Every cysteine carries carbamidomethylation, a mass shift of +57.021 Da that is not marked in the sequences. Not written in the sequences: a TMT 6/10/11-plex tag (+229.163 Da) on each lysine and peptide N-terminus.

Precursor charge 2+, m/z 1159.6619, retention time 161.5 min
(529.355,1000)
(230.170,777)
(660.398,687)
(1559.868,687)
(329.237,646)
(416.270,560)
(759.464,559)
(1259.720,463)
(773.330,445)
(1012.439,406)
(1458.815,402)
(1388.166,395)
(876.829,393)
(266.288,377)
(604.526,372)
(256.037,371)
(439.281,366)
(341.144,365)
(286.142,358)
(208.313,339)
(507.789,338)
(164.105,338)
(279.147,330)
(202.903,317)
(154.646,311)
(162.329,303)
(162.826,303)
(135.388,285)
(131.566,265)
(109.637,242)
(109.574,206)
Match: VSLMVTGAAPISSPVLMFLR (good)
Theoretical neutral mass: 2317.3105 Da
Cleavages seen: 7 of 19
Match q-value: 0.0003
From protein: Long-chain-fatty-acid--CoA ligase (ACSL5, A0ABI7W132)
Protein positions: 466-485
Taxon: Felis catus
Measured neutral mass: 2317.309 Da
Order not fixed by the main ion series: G7-A9, P10-R20
Fragment assignments: [(529.355, "b3"), (230.170, "intact tag"), (660.398, "b4"), (1559.868, "y15"), (329.237, "b1"), (416.270, "b2"), (759.464, "b5"), (1259.720, "y11"), (1458.815, "y14")]

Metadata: organism=Felis catus. Proteins were proteolysed with trypsin. Measurements were performed with Orbitrap Fusion Lumos as the instrument.